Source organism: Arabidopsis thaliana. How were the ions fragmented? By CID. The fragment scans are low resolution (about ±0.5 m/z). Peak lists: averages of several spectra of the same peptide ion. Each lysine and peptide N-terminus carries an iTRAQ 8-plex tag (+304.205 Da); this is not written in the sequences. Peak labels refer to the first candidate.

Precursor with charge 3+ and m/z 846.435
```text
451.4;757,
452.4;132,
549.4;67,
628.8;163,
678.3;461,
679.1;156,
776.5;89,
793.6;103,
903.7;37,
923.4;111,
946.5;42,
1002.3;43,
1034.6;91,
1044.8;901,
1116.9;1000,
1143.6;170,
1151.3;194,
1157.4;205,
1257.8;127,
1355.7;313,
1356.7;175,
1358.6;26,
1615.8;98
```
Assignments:
451.4	y1 +K
793.6	y4 +ENV
549.4	b2 +LM
1143.6	b7
628.8	b8++ +L
1355.7	b9 +V
1615.8	b11 +ME
776.5	y4-NH3
1034.6	y6-NH3
678.3	b9++ or b3
452.4	y1 13C
1356.7	b9 13C
Sequence: LMEYGNMLVMEQ[Deamidated]ENVK (60%) / LMEYGNMLVMEQEN[Deamidated]VK (25%) / LMEYGN[Deamidated]MLVMEQENVK (5%)
Positional isomers that this scan does not fully resolve.
Source protein: Ribulose bisphosphate carboxylase/oxygenase activase, chloroplastic (RCA, P10896); Residues: 393-408; Organism: Arabidopsis thaliana